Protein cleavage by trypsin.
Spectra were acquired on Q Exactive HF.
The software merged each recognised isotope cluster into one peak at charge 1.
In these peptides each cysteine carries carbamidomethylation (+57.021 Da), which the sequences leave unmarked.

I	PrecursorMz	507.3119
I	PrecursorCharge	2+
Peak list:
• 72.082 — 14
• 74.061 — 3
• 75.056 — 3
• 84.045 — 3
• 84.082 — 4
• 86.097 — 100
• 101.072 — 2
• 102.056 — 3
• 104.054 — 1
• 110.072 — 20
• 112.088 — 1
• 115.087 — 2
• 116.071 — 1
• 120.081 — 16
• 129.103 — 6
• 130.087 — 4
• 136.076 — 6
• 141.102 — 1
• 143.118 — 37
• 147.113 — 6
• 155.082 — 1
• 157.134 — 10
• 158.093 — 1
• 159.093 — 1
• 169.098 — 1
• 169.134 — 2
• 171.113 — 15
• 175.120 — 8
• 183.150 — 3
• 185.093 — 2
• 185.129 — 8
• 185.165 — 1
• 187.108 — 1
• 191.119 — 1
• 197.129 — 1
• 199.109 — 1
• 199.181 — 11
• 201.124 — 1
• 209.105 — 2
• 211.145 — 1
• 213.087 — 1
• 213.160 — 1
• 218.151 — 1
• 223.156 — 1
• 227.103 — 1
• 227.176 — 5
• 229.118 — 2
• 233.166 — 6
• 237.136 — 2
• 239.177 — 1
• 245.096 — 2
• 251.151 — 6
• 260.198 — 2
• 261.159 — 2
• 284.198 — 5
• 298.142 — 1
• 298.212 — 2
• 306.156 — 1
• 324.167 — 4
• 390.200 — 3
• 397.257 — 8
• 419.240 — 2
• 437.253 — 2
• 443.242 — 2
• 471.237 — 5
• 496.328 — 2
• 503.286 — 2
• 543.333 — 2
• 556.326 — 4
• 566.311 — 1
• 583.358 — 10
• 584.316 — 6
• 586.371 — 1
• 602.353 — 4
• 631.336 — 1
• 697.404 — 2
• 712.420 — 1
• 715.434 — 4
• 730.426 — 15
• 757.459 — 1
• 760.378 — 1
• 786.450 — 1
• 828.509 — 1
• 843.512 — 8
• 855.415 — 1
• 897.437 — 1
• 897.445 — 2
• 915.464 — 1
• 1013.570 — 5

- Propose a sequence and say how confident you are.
  GILFSVHLK
Conf.: almost certain, 99%

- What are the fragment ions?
  72.082: V immonium
84.082: K-NH3 immonium
86.097: L/I immonium
110.072: H immonium
120.081: F immonium
129.103: y_1-H2O
130.087: y_1-NH3
143.118: a_2
147.113: y_1
169.098: internal-SV-H2O
171.113: b_2
187.108: internal-SV
199.181: internal-IL-CO
223.156: internal-HL-CO
227.176: internal-IL
233.166: internal-LF-CO
237.136: internal-VH
251.151: internal-HL
260.198: y_2
261.159: internal-LF
284.198: b_3
306.156: internal-SVH-H2O
324.167: internal-SVH
397.257: y_3
437.253: internal-SVHL
471.237: internal-FSVH
496.328: y_4
583.358: y_5
712.420: y_6-H2O
730.426: y_6
843.512: y_7

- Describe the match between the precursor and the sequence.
  Theoretical m/z 507.3108; mass error +2.3 ppm.

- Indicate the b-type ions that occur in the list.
  b2 and b3.

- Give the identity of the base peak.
  The identity of the m/z 86.097 peak is L/I immonium: the immonium ion of leucine or isoleucine.

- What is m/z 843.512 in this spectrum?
  The identity of the m/z 843.512 peak is y_7: the last 7 residues (LFSVHLK), charge 1+.